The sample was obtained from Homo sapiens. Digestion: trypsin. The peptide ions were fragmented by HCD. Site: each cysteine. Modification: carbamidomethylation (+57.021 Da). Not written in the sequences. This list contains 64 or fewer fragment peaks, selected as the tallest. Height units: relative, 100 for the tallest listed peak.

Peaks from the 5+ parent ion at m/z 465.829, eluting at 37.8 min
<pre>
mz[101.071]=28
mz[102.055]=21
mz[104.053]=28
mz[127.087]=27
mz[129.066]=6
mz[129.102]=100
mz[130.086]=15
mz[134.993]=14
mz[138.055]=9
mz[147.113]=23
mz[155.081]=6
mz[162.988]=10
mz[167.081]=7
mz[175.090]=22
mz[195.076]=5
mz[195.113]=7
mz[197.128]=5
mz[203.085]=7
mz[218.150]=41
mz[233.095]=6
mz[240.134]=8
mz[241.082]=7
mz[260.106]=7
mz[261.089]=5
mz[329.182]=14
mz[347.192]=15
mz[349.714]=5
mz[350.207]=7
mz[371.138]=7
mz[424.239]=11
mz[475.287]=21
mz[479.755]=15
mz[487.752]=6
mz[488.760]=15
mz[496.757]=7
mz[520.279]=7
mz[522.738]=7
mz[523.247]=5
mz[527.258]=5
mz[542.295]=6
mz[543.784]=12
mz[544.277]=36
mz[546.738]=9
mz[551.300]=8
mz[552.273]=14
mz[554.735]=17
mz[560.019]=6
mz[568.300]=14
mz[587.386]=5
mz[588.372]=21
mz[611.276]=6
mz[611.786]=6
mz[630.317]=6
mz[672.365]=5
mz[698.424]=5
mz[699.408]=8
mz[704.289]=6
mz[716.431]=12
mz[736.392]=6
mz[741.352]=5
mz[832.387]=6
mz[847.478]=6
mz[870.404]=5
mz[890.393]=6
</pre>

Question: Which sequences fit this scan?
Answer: AMKDEEKM[+15.9949]EIQEMQLKEAK (prob. 99%)

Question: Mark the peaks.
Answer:
147.113: y1
218.150: y2
347.192: y3
475.287: y4
588.372: y5
716.431: y6
424.239: y7 2+
488.760: y8 2+
203.085: b2
704.289: b6
832.387: b7
554.735: b9 2+
611.276: b10 2+
129.102: y1-H2O
130.086: y1-NH3
329.182: y3-H2O
698.424: y6-H2O
699.408: y6-NH3
349.714: y6-H2O 2+
350.207: y6-NH3 2+
479.755: y8-H2O 2+
543.784: y9-H2O 2+
544.277: y9-NH3 2+
175.090: a2
233.095: internal-EM-CO
260.106: internal-MQ
261.089: internal-EM
101.071: imm. Q
102.055: imm. E
104.053: imm. M

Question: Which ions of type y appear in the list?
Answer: y1, y2, y3, y4, y5, y6, y7 and y8.

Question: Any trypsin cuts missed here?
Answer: The number of missed sites is 3: after K3, K7 and K16.